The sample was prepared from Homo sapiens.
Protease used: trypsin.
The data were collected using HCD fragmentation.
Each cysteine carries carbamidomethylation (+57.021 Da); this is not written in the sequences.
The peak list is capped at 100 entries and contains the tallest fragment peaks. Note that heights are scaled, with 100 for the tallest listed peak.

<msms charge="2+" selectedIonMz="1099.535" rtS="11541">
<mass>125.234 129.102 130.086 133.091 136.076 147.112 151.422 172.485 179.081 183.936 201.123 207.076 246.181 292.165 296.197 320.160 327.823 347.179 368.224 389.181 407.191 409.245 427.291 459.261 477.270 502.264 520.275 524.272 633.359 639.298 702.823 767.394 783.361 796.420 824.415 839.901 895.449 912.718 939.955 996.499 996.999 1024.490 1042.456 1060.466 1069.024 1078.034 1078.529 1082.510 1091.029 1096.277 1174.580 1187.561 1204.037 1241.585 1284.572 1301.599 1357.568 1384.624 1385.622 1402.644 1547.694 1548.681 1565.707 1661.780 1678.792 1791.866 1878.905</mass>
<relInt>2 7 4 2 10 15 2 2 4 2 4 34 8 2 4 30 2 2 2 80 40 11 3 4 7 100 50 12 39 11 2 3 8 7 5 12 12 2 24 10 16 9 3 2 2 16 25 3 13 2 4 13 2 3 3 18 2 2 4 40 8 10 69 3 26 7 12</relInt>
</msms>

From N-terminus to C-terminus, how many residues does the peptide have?
Peptide length = 18 residues.

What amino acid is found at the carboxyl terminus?
K = lysine.

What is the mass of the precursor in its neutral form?
Take the m/z, subtract 1.00728, multiply what remains by 2, and you get 2197.055 Da.

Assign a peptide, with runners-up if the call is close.
(+43.01)-YISLIYTNYEAGKDDYVK
ID confidence: 0.99

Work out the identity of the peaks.
129.10 = y1-H2O, 130.09 = y1-NH3, 136.08 = Imm-Y, 147.11 = y1, 179.08 = a1, 201.12 = int. IS, 207.08 = b1, 246.18 = y2, 292.17 = a2, 320.16 = b2, 389.18 = b3-H2O, 407.19 = b3, 409.25 = y3, 427.29 = int. ISLI, 477.27 = int. SLIY, 502.26 = b4-H2O, 520.28 = b4, 524.27 = y4, 633.36 = b5, 639.30 = y5, 767.39 = y6, 783.36 = y13++, 796.42 = b6, 824.42 = y7, 839.90 = y14++, 895.45 = y8, 939.96 = y16++, 996.50 = y17++, 997.00 = y17++ isotope, 1024.49 = y9, 1091.03 = prec-NH3++, 1174.58 = b9, 1187.56 = y10, 1284.57 = y11-NH3, 1301.60 = y11, 1384.62 = y12-H2O, 1385.62 = y12-NH3, 1402.64 = y12, 1547.69 = y13-H2O, 1548.68 = y13-NH3, 1565.71 = y13, 1678.79 = y14, 1791.87 = y15, 1878.91 = y16

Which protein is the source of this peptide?
Glutathione S-transferase P (GSTP1, P09211), residues 104 to 121.

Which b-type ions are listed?
b1, b2, b3, b4, b5, b6 and b9.